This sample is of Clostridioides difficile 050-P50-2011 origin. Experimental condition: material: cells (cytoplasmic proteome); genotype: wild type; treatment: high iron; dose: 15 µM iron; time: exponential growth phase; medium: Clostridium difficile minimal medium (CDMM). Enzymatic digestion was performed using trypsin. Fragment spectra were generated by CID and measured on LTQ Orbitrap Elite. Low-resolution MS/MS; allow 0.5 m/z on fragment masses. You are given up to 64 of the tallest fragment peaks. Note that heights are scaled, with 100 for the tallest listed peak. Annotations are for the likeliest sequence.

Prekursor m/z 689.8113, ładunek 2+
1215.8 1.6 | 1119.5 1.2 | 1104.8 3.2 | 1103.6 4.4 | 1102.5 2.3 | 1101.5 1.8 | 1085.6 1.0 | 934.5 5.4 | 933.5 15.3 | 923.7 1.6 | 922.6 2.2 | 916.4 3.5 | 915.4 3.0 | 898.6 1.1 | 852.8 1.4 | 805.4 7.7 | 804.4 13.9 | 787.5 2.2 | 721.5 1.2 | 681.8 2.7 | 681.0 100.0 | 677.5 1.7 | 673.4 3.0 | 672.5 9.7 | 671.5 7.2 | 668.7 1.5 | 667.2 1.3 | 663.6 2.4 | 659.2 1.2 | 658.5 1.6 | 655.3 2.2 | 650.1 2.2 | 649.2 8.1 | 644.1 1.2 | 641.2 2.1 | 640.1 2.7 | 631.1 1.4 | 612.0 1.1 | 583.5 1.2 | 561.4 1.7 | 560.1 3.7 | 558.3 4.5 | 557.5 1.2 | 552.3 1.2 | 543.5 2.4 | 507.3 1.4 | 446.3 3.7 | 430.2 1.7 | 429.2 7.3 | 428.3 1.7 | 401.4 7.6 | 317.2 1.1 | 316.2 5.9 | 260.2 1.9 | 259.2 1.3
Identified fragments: 804.4 = y7, 933.5 = y8, 1103.6 = y10, 1119.5 = b10, 671.5 = y6-H2O, 787.5 = y7-NH3, 316.2 = b3-NH3, 429.2 = b4-NH3, 558.3 = b5-NH3, 1102.5 = b10-NH3, 672.5 = y6-NH3 or b6-H2O, 681.0 = p-H2O++, 430.2 = b4-NH3 isotope, 805.4 = y7 isotope, 934.5 = y8 isotope, 1104.8 = y10 isotope
Matches:
1) QM(ox)GLEDENGEIK - near certain
Molecular formula: C55H91N15O24S; Explained intensity: 69%; Protein match: Permease (purP, A0AB74R5Q5); Protein positions: 283-294; Order not shown by the fragments: Q1-M2, G3-L4, D6-E10, I11-K12